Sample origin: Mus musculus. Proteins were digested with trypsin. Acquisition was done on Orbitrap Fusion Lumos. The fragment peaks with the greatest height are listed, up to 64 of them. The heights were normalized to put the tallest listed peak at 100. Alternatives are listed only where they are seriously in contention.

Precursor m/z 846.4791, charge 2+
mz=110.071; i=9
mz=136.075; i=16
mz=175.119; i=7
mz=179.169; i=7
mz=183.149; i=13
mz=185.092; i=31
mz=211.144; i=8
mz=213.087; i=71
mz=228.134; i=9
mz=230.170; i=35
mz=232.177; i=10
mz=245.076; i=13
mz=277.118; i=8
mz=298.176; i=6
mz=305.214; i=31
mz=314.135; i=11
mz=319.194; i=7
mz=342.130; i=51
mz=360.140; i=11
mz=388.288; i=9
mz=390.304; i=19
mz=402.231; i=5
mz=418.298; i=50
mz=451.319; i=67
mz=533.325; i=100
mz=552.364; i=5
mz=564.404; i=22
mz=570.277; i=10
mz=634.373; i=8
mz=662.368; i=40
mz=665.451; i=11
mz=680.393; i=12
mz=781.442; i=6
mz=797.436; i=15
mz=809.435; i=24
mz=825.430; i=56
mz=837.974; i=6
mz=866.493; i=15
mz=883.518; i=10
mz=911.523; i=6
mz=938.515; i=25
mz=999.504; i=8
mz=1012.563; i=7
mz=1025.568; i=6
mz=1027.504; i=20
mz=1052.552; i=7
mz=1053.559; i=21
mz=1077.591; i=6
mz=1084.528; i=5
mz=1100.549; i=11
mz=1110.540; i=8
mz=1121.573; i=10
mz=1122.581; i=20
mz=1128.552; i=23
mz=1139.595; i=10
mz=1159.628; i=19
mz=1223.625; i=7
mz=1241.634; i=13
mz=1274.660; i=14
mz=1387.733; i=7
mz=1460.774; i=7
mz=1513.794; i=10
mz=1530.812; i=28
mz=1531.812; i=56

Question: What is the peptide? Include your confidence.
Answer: (+304.21)-LDFEW(+31.99)TLK(+304.21) - good, 90%

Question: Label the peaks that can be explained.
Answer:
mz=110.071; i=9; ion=unassigned
mz=136.075; i=16; ion=unassigned
mz=175.119; i=7; ion=unassigned
mz=179.169; i=7; ion=unassigned
mz=183.149; i=13; ion=unassigned
mz=185.092; i=31; ion=unassigned
mz=211.144; i=8; ion=unassigned
mz=213.087; i=71; ion=unassigned
mz=228.134; i=9; ion=unassigned
mz=230.170; i=35; ion=unassigned
mz=232.177; i=10; ion=unassigned
mz=245.076; i=13; ion=unassigned
mz=277.118; i=8; ion=unassigned
mz=298.176; i=6; ion=unassigned
mz=305.214; i=31; ion=tag ion
mz=314.135; i=11; ion=unassigned
mz=319.194; i=7; ion=unassigned
mz=342.130; i=51; ion=unassigned
mz=360.140; i=11; ion=unassigned
mz=388.288; i=9; ion=unassigned
mz=390.304; i=19; ion=a1
mz=402.231; i=5; ion=unassigned
mz=418.298; i=50; ion=b1
mz=451.319; i=67; ion=y1
mz=533.325; i=100; ion=b2
mz=552.364; i=5; ion=unassigned
mz=564.404; i=22; ion=y2
mz=570.277; i=10; ion=unassigned
mz=634.373; i=8; ion=unassigned
mz=662.368; i=40; ion=unassigned
mz=665.451; i=11; ion=y3
mz=680.393; i=12; ion=b3
mz=781.442; i=6; ion=a4
mz=797.436; i=15; ion=unassigned
mz=809.435; i=24; ion=b4
mz=825.430; i=56; ion=unassigned
mz=837.974; i=6; ion=unassigned
mz=866.493; i=15; ion=y4-NH3
mz=883.518; i=10; ion=y4
mz=911.523; i=6; ion=unassigned
mz=938.515; i=25; ion=unassigned
mz=999.504; i=8; ion=a5
mz=1012.563; i=7; ion=y5
mz=1025.568; i=6; ion=unassigned
mz=1027.504; i=20; ion=b5
mz=1052.552; i=7; ion=unassigned
mz=1053.559; i=21; ion=unassigned
mz=1077.591; i=6; ion=unassigned
mz=1084.528; i=5; ion=unassigned
mz=1100.549; i=11; ion=unassigned
mz=1110.540; i=8; ion=b6-H2O
mz=1121.573; i=10; ion=unassigned
mz=1122.581; i=20; ion=unassigned
mz=1128.552; i=23; ion=b6
mz=1139.595; i=10; ion=unassigned
mz=1159.628; i=19; ion=y6
mz=1223.625; i=7; ion=b7-H2O
mz=1241.634; i=13; ion=b7
mz=1274.660; i=14; ion=y7
mz=1387.733; i=7; ion=unassigned
mz=1460.774; i=7; ion=unassigned
mz=1513.794; i=10; ion=unassigned
mz=1530.812; i=28; ion=unassigned
mz=1531.812; i=56; ion=unassigned

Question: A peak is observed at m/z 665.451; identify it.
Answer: m/z 665.451 is assigned as y3, that is, the last 3 residues (TLK), charge 1+.

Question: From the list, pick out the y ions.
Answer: y1, y2, y3, y4, y5, y6 and y7.